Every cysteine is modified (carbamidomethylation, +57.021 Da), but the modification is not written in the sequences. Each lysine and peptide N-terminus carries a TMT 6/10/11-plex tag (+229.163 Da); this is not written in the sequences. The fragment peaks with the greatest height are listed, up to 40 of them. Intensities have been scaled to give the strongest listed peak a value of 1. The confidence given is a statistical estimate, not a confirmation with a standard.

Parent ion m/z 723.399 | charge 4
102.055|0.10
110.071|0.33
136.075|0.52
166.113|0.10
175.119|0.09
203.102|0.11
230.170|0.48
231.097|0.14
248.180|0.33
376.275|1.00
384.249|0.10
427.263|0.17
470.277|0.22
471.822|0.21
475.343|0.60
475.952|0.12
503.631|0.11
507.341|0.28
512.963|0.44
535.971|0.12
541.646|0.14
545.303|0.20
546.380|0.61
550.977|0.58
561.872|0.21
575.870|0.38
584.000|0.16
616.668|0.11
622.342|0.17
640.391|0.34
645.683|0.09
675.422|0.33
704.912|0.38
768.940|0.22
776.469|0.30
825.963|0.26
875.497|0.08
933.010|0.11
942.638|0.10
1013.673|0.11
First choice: KLLEAHEEQNVDSYTEAVK (very high)
PTMs: only the fixed ones; Calculated monoisotopic mass: 2889.5692 Da; Bonds covered: 14 of 18; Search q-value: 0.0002; Precursor neutral mass: 2889.567 Da; Order not shown by the fragments: K1-E4, S13-Y14
Interpreted peaks: 102.055 is E immonium | 110.071 is H immonium | 136.075 is Y immonium | 203.102 is int(TE-CO) | 230.170 is intact tag | 231.097 is int(TE) | 376.275 is y1 | 384.249 is b6^3 | 427.263 is b7^3 | 471.822 is b4^2 | 475.343 is y2 | 507.341 is b5^2 | 512.963 is b9^3 | 546.380 is y3 | 550.977 is b10^3 | 575.870 is b6^2 | 584.000 is b11^3 | 622.342 is b12^3 | 640.391 is b7^2 | 675.422 is y4 | 704.912 is b8^2 | 768.940 is b9^2 | 776.469 is y5 | 825.963 is b10^2 | 875.497 is b11^2 | 933.010 is b12^2 | 942.638 is b4 | 1013.673 is b5

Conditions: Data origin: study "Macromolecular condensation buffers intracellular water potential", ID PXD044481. Sample: Mus musculus. Primary mouse lung fibroblasts were adapted for two weeks to different temperatures and medium osmolarities to study proteome and phosphoproteome adaptation to changes in water potential. Ten samples (five conditions in duplicate) were TMT-labelled, pooled and fractionated. Sample details: material: primary lung fibroblasts; tmt channels: control, hypoosmotic, hyperosmotic, low temperature, high temperature (duplicates) mixed in one run. For digestion, trypsin was used. MS2 spectra: HCD, acquired on Q Exactive.